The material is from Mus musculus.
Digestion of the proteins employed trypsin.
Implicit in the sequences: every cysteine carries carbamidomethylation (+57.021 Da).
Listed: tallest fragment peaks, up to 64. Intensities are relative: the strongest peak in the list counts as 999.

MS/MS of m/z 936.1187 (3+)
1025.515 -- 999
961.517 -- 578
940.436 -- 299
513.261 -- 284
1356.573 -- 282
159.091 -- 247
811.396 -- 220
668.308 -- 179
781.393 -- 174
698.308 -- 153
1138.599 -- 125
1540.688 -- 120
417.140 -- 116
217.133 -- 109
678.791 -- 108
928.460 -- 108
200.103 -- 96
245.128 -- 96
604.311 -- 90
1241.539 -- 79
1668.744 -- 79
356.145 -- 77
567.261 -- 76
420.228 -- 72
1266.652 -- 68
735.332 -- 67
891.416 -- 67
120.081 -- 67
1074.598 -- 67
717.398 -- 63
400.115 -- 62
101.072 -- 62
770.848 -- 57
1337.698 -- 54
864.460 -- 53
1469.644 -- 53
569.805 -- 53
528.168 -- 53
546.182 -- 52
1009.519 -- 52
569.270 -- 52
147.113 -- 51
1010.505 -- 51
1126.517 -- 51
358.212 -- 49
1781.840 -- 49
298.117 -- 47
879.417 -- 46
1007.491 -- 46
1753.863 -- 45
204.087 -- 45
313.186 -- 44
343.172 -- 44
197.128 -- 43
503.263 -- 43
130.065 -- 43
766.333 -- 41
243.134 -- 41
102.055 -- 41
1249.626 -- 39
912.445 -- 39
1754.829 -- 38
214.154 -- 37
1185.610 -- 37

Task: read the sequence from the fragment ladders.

The precursor has m/z 936.1187 and charge 3+, which gives a neutral mass of 2805.334 Da.

Reading from the C-terminal end, the y series starts at water plus a proton (19.018):
y1 147.113: +128.095 = K
y3 420.228: +273.115 = maybe C(+57.02) + L/I, or S + W; order not shown
y4 567.261: +147.033 = M(+15.99)
y5 668.308: +101.047 = T
y6 781.393: +113.085 = L/I
y7 928.460: +147.067 = F
y8 1025.515: +97.055 = P
y9 1138.599: +113.084 = L/I
y10 1266.652: +128.053 = Q
y11 1337.698: +71.046 = A
Subtracting the last y ion from MH+: 1468.64 = an unassigned stretch

b ions in order from the N-terminus, measured from a proton (1.007):
b ion 343.172: +342.165 = maybe R + W; order not shown
b ion 569.270: +226.098 = maybe E + P; order not shown
b ion 698.308: +129.038 = E
b ion 811.396: +113.088 = L/I
b ion 940.436: +129.040 = E
b ion 1126.517: +186.081 = W
b ion 1241.539: +115.022 = D
b ion 1356.573: +115.034 = D
b ion 1469.644: +113.071 = L/I
b ion 1540.688: +71.044 = A
b ion 1668.744: +128.056 = Q
b ion 1781.840: +113.096 = L/I

Together the steps give (342.165 Da)(226.098 Da)ELEWDDLAQLPFLTM(+15.99)(273.115 Da)K, with each open stretch written as its mass. L stands for leucine or isoleucine, which have the same mass.

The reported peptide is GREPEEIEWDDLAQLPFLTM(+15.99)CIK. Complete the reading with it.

GRE accounts for the 342.165 gap (calc. 342.165).
PE accounts for the 226.098 gap (calc. 226.095).
C(+57.02)I accounts for the 273.115 gap (calc. 273.115).
Total: 2805.335 Da calculated, 2805.334 Da from the precursor.

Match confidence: confident
Ions assigned: 101.072 is imm Q | 102.055 is imm E | 120.081 is imm F | 147.113 is y1 | 159.091 is imm W | 200.103 is internal AQ | 217.133 is internal PF-CO | 243.134 is internal EI | 245.128 is internal PF | 313.186 is internal LAQ | 343.172 is b3 | 356.145 is internal EPE | 358.212 is internal LPF | 417.140 is internal WDD | 420.228 is y3 | 503.263 is y4-CH4SO | 513.261 is y8 2+ | 546.182 is internal EWDD | 567.261 is y4 | 569.270 is b5 | 569.805 is y9 2+ | 604.311 is y5-CH4SO | 668.308 is y5 | 678.791 is b11 2+ | 698.308 is b6 | 717.398 is y6-CH4SO | 735.332 is b12 2+ | 770.848 is b13 2+ | 781.393 is y6 | 811.396 is b7 | 864.460 is y7-CH4SO | 891.416 is b15 2+ | 912.445 is a8 | 928.460 is y7 | 940.436 is b8 | 961.517 is y8-CH4SO | 1007.491 is y8-H2O | 1025.515 is y8 | 1074.598 is y9-CH4SO | 1126.517 is b9 | 1138.599 is y9 | 1241.539 is b10 | 1249.626 is y10-NH3 | 1266.652 is y10 | 1337.698 is y11 | 1356.573 is b11 | 1469.644 is b12 | 1540.688 is b13 | 1668.744 is b14 | 1781.840 is b15